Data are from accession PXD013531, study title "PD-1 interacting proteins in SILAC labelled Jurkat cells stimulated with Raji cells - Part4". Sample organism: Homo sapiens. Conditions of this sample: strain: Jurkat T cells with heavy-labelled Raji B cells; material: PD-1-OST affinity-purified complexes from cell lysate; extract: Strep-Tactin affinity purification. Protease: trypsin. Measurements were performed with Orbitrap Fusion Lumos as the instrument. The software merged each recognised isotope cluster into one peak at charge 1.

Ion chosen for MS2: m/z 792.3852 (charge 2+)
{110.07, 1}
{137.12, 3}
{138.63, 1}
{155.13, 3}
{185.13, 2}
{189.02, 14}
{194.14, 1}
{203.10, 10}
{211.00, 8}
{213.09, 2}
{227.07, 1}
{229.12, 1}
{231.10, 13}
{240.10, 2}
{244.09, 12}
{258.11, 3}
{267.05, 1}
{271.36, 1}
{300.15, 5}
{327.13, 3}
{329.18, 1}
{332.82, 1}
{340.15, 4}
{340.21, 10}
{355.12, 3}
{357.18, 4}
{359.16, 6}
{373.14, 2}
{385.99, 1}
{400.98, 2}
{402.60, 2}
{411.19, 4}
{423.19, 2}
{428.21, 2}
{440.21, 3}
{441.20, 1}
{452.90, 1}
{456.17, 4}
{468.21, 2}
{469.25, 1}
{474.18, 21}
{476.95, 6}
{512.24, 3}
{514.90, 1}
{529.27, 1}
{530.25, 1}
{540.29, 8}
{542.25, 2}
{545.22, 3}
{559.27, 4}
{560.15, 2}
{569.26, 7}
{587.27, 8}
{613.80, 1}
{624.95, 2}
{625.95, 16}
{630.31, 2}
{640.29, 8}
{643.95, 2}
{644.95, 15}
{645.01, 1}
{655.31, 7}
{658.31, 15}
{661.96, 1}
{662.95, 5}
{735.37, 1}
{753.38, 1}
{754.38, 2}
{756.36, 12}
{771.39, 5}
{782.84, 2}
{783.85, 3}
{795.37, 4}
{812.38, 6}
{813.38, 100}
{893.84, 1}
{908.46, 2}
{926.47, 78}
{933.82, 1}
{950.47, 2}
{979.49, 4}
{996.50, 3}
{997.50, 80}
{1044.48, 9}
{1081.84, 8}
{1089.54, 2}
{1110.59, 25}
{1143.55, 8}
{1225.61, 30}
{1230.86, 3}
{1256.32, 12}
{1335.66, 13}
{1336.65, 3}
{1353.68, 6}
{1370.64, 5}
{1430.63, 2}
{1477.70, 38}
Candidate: TEQDLALGTDAEGQK[Label:13C(6)15N(2)]
Match confidence: firm
Modifications: a heavy SILAC label on K15
Molecular formula: C58[13C]6H106N16[15N]2O28
Mass error: -0.5 ppm
Bond coverage: 12 of 14
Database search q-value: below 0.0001
Organism: Homo sapiens
Neutral mass: 1582.756 Da
Order taken from the database: T1-E2, G13-Q14
Peak annotations: y(1) at 155.13; y(3) at 340.21; y(4) at 469.25; y(5) at 540.29; y(6) at 655.31; y(7) at 756.36; y(8) at 813.38; y(9) at 926.47; y(10) at 997.50; y(11) at 1110.59; y(12) at 1225.61; y(13) at 1353.68; b(2) at 231.10; b(3) at 359.16; b(4) at 474.18; b(5) at 587.27; b(6) at 658.31; b(7) at 771.39; b(10) at 1044.48; y(1)-H2O at 137.12; y(8)-H2O at 795.37; y(9)-H2O at 908.46; y(10)-H2O at 979.49; y(13)-H2O at 1335.66; y(13)-NH3 at 1336.65; b(2)-H2O at 213.09; b(4)-H2O at 456.17; b(5)-H2O at 569.26; b(6)-H2O at 640.29; b(7)-H2O at 753.38; a(2) at 203.10; a(5) at 559.27; a(6) at 630.31; internal-LA at 185.13; internal-DL at 229.12; internal-EQ-H2O at 240.10; internal-QD at 244.09; internal-EQ at 258.11; internal-DLA at 300.15; internal-EQD-H2O at 355.12; internal-QDL at 357.18; internal-EQD at 373.14; internal-QDLA at 428.21